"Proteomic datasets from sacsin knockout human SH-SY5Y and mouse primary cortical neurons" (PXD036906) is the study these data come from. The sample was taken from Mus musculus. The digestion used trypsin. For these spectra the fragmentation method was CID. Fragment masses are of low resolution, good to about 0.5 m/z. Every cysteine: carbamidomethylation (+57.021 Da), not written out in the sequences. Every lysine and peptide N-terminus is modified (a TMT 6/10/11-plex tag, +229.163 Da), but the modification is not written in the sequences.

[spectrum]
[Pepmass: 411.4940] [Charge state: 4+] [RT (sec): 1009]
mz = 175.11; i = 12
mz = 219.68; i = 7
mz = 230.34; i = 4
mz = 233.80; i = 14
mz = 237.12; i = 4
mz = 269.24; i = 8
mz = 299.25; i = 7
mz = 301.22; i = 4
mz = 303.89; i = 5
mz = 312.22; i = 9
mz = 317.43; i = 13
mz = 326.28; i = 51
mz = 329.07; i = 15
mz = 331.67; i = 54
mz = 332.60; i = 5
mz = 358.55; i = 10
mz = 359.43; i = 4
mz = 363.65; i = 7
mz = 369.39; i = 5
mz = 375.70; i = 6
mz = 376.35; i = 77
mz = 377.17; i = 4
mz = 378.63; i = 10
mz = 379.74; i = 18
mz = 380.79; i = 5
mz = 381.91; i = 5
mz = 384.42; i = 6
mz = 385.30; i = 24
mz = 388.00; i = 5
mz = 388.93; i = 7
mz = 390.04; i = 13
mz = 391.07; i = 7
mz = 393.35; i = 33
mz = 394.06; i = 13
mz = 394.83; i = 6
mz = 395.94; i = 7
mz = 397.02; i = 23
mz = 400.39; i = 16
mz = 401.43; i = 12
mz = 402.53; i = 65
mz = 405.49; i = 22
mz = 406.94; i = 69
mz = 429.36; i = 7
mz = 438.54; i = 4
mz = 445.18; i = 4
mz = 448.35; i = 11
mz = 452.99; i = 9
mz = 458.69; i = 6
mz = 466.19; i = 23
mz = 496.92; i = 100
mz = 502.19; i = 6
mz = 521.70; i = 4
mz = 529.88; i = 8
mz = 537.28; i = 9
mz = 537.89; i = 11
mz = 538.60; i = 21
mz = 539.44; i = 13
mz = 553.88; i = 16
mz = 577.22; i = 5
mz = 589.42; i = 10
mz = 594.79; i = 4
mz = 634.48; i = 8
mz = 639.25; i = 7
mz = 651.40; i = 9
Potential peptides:
- VHANPHERPK | 99%
Modified residues: only the fixed ones
Chemical formula: C67[13C]8H121N21[15N]2O18
Mass error: -0.0 ppm
Bonds covered: 6 of 9
Precursor neutral mass: 1641.947 Da
Residues whose order the peaks leave open: P5-H6, E7-P9
Peak assignments: 233.80: b2²⁺ | 301.22: a1 | 326.28: b4²⁺ | 329.07: b1 | 331.67: y6³⁺ | 376.35: y1 | 377.17: y1 13C | 379.74: y4²⁺ | 393.35: y8³⁺ | 406.94: prec-H2O⁴⁺ | 448.35: y5²⁺ or b2-H2O | 466.19: b2 | 496.92: y6²⁺ | 537.28: b3 | 553.88: y7²⁺ | 589.42: y8²⁺ | 651.40: b4